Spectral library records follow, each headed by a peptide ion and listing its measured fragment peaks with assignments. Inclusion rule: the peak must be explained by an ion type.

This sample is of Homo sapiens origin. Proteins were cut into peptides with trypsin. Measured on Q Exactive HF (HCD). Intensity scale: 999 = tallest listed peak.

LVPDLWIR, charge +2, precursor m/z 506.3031
799.447:881 [y6] 702.393:679 [y5] 587.366:765 [y4] 474.283:120 [y3] 400.228:224 [y6++] 326.172:121 [int. PDL] 213.160:122 [b2] 213.087:365 [int. PD] 185.165:999 [a2] 175.119:174 [y1]
Certainty: secure, 99%

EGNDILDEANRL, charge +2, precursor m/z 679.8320
1058.554:102 [y9] 943.520:190 [y8] 830.438:999 [y7] 813.412:48 [y7-NH3] 812.428:24 [y7-H2O] 717.354:686 [y6] 700.329:49 [y6-NH3] 699.344:50 [y6-H2O] 602.326:397 [y5] 584.314:42 [y5-H2O]
529.226:23 [b5] 511.216:58 [b5-H2O] 501.231:80 [a5] 473.283:237 [y4] 416.142:150 [b4] 402.246:88 [y3] 398.131:756 [b4-H2O] 343.162:50 [int. NDI] 301.114:22 [b3] 288.203:47 [y2]
287.099:49 [int. GND] 283.104:377 [b3-H2O] 230.077:75 [int. ND] 229.119:39 [int. DI] 227.176:22 [int. IL] 201.123:125 [int. DI-CO] 187.072:59 [b2] 169.061:116 [b2-H2O] 159.076:18 [a2] 102.056:55 [a1]
Certainty: secure, 99%

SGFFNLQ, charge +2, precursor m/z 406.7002
292.129:121 [b3] 262.119:96 [int. FN] 260.160:79 [y2] 147.076:486 [y1] 130.050:477 [y1-NH3] 120.081:999 [Imm-F]
Certainty: probable, 90%

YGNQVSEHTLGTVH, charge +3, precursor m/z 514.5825
980.480:48 [y9] 962.477:14 [y9-H2O] 764.407:34 [y7] 627.345:73 [y6] 609.338:15 [y6-H2O] 540.278:15 [y10++] 526.298:50 [y5] 490.744:32 [y9++] 413.215:53 [y4] 382.706:46 [y7++]
373.700:16 [y7-H2O++] 352.197:12 [int. HTL] 335.136:14 [b3] 300.131:41 [int. GNQ] 272.159:12 [int. TLG] 255.145:66 [y2] 243.109:62 [int. NQ] 221.093:87 [b2] 193.097:62 [a2] 172.072:41 [int. GN]
156.077:617 [y1] 136.076:999 [Imm-Y] 110.072:381 [Imm-H] 101.072:66 [Imm-Q]
Certainty: secure, 99%